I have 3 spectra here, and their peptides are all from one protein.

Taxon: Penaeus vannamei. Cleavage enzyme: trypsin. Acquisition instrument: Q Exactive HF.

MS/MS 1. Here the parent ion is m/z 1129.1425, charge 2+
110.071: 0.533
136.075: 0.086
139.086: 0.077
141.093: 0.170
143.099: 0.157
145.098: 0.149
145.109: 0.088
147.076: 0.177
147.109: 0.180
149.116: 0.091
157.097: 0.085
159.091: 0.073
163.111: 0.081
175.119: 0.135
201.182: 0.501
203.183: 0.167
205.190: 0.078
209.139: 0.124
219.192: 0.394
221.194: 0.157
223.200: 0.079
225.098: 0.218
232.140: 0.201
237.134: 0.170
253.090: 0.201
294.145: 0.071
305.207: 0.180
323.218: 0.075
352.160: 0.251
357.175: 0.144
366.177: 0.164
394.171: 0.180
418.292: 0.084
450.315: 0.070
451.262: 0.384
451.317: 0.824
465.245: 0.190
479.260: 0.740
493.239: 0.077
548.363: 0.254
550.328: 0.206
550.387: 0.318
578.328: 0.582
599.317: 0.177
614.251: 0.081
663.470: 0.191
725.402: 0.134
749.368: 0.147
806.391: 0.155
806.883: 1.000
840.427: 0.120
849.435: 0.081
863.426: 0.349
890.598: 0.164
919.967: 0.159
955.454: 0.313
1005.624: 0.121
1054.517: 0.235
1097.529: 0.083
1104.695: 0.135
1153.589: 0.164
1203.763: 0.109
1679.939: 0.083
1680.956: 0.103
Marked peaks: 451.317 [y1 +K[iTRAQ8plex]], 550.387 [y2 +V], 663.470 [y3 +I], 890.598 [y5 +NL], 1005.624 [y6 +D], 1104.695 [y7 +V], 1203.763 [y8 +V], 1679.939 [y12], 479.260 [b4], 578.328 [b5 +V], 725.402 [b6 +F], 840.427 [b7 +D], 955.454 [b8 +D], 1054.517 [b9 +V], 1153.589 [b10 +V], 352.160 [internal DHV], 366.177 [internal LDH], 465.245 [internal LDHV], 110.071 [imm. H], 1680.956 [y12 M+1]
Putative IDs: {"ILDHVFDDVVVDNLIVK[iTRAQ8plex]": "very strong, 99%"}

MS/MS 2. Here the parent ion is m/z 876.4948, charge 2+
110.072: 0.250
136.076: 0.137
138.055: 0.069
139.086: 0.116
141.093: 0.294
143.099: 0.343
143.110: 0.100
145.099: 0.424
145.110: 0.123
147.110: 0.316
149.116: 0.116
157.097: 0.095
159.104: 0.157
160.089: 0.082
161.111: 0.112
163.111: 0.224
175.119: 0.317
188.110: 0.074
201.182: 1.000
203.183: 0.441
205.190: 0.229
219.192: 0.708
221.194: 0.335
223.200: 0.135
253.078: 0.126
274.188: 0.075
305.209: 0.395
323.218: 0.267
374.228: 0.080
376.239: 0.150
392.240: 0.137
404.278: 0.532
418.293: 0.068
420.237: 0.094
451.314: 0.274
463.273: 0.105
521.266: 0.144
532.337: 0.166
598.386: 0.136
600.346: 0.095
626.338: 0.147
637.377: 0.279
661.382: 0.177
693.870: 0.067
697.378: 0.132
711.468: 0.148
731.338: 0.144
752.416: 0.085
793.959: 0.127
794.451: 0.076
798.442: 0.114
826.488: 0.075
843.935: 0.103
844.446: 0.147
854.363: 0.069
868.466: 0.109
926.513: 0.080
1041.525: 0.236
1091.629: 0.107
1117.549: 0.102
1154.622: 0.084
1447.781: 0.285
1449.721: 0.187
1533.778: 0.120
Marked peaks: 598.386 [y2 +K[iTRAQ8plex]F], 711.468 [y3 +I], 826.488 [y4 +D], 1091.629 [y6 +HQ], 404.278 [b1 +[iTRAQ8plex]-V], 532.337 [b2 +Q], 661.382 [b3 +E], 798.442 [b4 +H], 926.513 [b5 +Q], 1041.525 [b6 +D], 521.266 [b6^2], 1154.622 [b7 +I], 793.959 [b8^2 +K[iTRAQ8plex]], 110.072 [imm. H]
Putative IDs: {"[iTRAQ8plex]-VQEHQDIK[iTRAQ8plex]F": "very strong, 99%"}

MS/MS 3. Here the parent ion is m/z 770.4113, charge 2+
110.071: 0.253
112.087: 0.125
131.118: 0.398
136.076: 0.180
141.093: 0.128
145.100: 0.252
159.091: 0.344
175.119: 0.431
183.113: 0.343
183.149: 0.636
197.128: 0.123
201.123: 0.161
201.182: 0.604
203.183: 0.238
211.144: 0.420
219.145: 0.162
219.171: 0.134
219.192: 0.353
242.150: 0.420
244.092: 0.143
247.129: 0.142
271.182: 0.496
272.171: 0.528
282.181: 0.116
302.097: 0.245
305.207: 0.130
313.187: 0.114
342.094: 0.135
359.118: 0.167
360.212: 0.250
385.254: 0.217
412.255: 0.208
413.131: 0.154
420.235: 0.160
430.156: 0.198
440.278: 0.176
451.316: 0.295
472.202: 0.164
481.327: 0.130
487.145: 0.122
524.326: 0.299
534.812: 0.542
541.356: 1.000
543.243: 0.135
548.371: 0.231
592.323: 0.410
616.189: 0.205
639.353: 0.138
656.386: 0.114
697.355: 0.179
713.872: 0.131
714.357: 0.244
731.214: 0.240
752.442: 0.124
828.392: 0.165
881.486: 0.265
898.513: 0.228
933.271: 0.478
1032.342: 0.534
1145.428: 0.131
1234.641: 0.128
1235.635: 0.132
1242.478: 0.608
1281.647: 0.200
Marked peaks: 175.119 [y1 +R], 272.171 [y2 +P], 541.356 [y4 +LR], 656.386 [y5 +D], 898.513 [y7 +EL], 534.812 [y9^2 +AV], 592.323 [y10^2 +D], 713.872 [y12^2 +QD], 242.150 [b2 +IQ], 472.202 [b4 +DD], 543.243 [b5 +A], 524.326 [y4-NH3], 639.353 [y5-NH3], 752.442 [y6-NH3], 881.486 [y7-NH3], 1281.647 [y11-NH3], 302.097 [internal DDA], 359.118 [internal QDD], 430.156 [internal QDDA], 112.087 [imm. R-NH3]
Putative IDs: {"IQDDAVELDLRPR": "very strong, 99%"}

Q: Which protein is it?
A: Dolichyl-diphosphooligosaccharide--protein glycosyltransferase subunit 1 (C7M84_024980, A0A3R7MHH3).

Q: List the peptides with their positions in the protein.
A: VQEHQDIKF (97-105), IQDDAVELDLRPR (299-311), ILDHVFDDVVVDNLIVK (347-363).

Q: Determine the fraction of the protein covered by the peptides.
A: Of the 599 residues in the protein, the peptides cover 39, or 7%.